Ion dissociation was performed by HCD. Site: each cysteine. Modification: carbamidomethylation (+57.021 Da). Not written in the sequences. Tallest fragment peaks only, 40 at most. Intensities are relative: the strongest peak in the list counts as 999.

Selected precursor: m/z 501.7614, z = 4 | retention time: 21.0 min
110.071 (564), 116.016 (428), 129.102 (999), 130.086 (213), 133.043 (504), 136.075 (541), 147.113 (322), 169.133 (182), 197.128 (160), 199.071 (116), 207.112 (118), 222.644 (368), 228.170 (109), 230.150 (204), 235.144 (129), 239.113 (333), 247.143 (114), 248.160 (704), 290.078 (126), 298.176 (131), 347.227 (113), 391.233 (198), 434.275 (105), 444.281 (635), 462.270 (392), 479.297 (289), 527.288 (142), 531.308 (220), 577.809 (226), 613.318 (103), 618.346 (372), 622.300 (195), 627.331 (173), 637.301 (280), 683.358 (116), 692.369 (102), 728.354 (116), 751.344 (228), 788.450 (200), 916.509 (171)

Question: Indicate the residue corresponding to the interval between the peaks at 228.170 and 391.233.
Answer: Peak-to-peak difference 163.063; matches tyrosine (Y), residue mass 163.063.

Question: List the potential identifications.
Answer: KVYACEVTHQGLSSPVTK, very high

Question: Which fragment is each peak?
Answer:
y1-H2O	129.102
y2	248.160
y4	444.281
immonium H	110.071
immonium Y	136.075
immonium C(cam)	133.043
b4	462.270
y6	618.346
y4^2+	222.644
internal TH	239.113
y1	147.113
b11^2+	637.301
b6	751.344
y11^2+	577.809
y5	531.308
y1-NH3	130.086
y2-H2O	230.150
y8	788.450
b3	391.233
b5	622.300
internal PV-CO	169.133
y9	916.509
internal PV	197.128
y10^2+	527.288
internal PVT	298.176
internal CE	290.078
b13-H2O^2+	728.354
y13-NH3^2+	683.358
y3	347.227
b2	228.170
a4	434.275